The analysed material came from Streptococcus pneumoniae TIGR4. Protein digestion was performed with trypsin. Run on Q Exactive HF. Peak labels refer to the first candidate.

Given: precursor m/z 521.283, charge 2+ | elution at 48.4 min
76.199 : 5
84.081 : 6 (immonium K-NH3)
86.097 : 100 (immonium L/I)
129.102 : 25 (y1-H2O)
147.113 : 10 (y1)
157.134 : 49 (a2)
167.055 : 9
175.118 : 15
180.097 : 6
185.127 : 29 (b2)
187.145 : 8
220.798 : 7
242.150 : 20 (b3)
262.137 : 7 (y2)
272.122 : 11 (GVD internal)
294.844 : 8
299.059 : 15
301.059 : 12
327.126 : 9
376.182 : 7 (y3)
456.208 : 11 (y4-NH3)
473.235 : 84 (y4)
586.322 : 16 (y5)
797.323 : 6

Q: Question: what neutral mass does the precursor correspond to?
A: Taking the proton mass 1.00728 off the m/z and then multiplying by 2 gives 1040.551 Da.

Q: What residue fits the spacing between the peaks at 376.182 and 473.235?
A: Here the gap is 97.053, a match for proline (P) with its residue mass of 97.053.

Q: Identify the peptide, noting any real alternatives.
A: IAGVDIPNDK (prob. 99%)